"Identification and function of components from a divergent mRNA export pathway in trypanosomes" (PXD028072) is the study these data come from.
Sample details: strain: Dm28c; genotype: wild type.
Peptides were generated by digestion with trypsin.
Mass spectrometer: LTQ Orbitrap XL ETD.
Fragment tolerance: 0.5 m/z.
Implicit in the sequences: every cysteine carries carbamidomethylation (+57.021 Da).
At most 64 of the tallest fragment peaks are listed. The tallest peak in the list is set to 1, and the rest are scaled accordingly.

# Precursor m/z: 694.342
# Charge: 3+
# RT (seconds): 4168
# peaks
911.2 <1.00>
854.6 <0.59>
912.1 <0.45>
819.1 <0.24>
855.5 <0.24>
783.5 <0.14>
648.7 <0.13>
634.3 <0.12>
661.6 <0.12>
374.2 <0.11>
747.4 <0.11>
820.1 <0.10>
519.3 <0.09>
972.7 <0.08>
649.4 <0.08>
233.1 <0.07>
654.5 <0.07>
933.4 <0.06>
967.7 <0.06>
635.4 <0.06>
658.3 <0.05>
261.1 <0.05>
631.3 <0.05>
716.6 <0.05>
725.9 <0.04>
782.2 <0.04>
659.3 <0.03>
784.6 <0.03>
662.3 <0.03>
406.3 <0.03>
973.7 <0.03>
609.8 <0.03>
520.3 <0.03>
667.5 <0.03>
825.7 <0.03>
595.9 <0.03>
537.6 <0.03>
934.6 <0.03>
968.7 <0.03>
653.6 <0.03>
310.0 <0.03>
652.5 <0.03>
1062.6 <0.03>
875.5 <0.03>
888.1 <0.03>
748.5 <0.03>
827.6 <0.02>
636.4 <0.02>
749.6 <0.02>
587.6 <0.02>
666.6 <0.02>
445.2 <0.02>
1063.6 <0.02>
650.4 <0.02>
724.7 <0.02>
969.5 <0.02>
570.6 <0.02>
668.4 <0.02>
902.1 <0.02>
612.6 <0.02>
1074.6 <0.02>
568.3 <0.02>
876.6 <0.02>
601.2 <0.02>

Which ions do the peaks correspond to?
y3 +VCK 406.3
y4 +I 519.3
y5 +D 634.3
y6 +L 747.4
y7 +W 933.4
y8 +E 1062.6
y9(2+) +K 595.9
y10(2+) +M 661.6
y11(2+) +E 725.9
y12(2+) +D 783.5
y13(2+) +A 819.1
y14(2+) +A 854.6
y15(2+) +L 911.2
b2 +M(ox)I 261.1
b3 +L 374.2
b4 +A 445.2
b6 +AD 631.3
b15(2+) 888.1
a2 233.1
y4 iso1 520.3
y5 iso1 635.4
y6 iso1 748.5
y8 iso1 1063.6

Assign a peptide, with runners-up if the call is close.
1. M(ox)ILAADEMKEWLDIVCK (0.99)

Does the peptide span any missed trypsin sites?
1 altogether: after K9.

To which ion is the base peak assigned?
The signal at m/z 911.2 is annotated y15(2+): the last 15 residues (LAADEMKEWLDIVCK), charge 2+.

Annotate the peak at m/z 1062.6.
The ion observed at m/z 1062.6 is y8. It represents the last 8 residues (EWLDIVCK), charge 1+.